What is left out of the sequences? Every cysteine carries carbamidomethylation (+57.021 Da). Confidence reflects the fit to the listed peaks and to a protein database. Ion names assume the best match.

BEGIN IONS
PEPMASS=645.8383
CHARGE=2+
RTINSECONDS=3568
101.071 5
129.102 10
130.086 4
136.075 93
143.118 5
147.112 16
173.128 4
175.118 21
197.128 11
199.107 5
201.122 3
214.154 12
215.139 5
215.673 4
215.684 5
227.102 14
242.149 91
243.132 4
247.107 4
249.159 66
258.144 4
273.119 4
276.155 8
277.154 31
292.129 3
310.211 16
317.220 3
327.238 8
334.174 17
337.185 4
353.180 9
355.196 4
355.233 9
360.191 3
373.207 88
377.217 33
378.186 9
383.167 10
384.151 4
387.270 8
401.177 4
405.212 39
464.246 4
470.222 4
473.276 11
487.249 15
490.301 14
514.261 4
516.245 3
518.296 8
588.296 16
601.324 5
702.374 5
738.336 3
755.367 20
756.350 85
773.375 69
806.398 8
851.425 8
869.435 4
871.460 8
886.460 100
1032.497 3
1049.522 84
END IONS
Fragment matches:
147.112 y(1)
276.155 y(2)
373.207 y(3)
487.249 y(4)
588.296 y(5)
773.375 y(7)
886.460 y(8)
1049.522 y(9)
242.149 b(3)
405.212 b(4)
518.296 b(5)
129.102 y(1)-H2O
130.086 y(1)-NH3
258.144 y(2)-H2O
355.196 y(3)-H2O
470.222 y(4)-NH3
755.367 y(7)-H2O
756.350 y(7)-NH3
378.186 y(7)-H2O++
869.435 y(8)-NH3
1032.497 y(9)-NH3
101.071 a(2)
214.154 a(3)
377.217 a(4)
490.301 a(5)
199.107 int. PE-CO
227.102 int. PE
249.159 int. IY-CO
273.119 int. GTN
277.154 int. IY
334.174 int. GIY
401.177 int. QGTN
136.075 Imm-Y
ID: AGIYLQGTNPEK [0.99]
Modifications: none | Matched intensity: 83% | Precursor neutral mass: 1289.662 Da | Residues whose order the peaks leave open: A1-I3, Q6-G7

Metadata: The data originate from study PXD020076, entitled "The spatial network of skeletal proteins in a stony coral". Sample from Stylophora pistillata. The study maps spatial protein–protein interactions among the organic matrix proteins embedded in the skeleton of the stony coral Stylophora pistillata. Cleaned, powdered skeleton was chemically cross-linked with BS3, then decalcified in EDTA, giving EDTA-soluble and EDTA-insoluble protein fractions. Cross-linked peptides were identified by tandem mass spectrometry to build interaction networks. Bleached skeletal powder cross-linked with BS3 (5 or 10 mM), decalcified in 0.5 M EDTA into soluble and insoluble fractions, SDS-PAGE stacked, in-gel trypsin digestion; C18 reversed-phase LC-MS/MS on Q Exactive HF, cross-link search. Sample conditions: material: skeleton (cleaned skeletal powder); treatment: BS3 cross-linking; extract: EDTA-soluble skeletal organic matrix. Digestion of the proteins employed trypsin. Acquisition was done on Q Exactive HF.